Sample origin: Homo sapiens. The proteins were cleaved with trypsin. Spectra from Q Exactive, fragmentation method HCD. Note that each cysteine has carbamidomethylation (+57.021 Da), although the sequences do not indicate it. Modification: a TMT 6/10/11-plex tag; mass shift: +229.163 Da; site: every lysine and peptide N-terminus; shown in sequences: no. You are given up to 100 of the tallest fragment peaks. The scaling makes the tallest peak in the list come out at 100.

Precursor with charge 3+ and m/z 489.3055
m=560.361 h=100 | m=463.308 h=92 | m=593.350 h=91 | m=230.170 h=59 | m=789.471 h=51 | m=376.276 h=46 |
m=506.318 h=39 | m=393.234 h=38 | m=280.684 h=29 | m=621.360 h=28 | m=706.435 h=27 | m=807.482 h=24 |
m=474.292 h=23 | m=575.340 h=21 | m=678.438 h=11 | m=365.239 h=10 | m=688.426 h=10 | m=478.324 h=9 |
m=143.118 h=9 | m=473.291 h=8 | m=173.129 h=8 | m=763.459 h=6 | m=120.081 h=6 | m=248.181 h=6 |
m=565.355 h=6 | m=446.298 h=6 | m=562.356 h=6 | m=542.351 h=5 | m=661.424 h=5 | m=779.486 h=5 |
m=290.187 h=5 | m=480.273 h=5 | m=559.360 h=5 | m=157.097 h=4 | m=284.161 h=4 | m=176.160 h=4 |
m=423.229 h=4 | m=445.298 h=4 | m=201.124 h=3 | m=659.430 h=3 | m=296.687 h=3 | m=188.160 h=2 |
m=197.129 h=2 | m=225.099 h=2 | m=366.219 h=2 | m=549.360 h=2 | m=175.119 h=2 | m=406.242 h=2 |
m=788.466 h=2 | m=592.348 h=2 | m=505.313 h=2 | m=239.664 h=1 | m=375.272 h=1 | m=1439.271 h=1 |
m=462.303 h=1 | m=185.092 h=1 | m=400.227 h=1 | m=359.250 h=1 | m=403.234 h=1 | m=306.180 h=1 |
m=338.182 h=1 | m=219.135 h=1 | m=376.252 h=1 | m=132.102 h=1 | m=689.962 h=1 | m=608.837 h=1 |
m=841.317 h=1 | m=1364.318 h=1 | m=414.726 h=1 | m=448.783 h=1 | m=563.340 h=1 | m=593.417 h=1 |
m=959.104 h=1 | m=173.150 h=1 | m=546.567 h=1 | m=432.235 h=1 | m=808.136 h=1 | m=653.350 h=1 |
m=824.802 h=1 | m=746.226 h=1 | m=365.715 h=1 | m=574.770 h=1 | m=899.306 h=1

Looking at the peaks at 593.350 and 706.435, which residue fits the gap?
Here the gap is 113.085, a match for leucine or isoleucine (L/I) with its residue mass of 113.084.

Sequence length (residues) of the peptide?
9 residues in total.

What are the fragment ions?
376.276 [y1], 463.308 [y2], 560.361 [y3], 280.684 [y3^2+], 659.430 [y4], 393.234 [b1], 506.318 [b2], 593.350 [b3], 706.435 [b4], 807.482 [b5], 359.250 [y1-NH3], 445.298 [y2-H2O], 542.351 [y3-H2O], 575.340 [b3-H2O], 688.426 [b4-H2O], 789.471 [b5-H2O], 365.239 [a1], 478.324 [a2], 565.355 [a3], 678.438 [a4], 779.486 [a5], 157.097 [internal-PS-CO], 173.129 [internal-IS-CO], 185.092 [internal-PS], 197.129 [internal-VP], 201.124 [internal-IS], 284.161 [internal-VPS], 230.170 [cleaved tag]

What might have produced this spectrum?
YISITVPSK
Match confidence: 0.99

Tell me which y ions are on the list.
y1, y2, y3 and y4.

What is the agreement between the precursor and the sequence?
The deviation from the calculated m/z of 489.3059 is -0.7 ppm.

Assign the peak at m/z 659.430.
That peak, m/z 659.430, is y4: the last 4 residues (VPSK), charge 1+.

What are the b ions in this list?
b1, b2, b3, b4 and b5.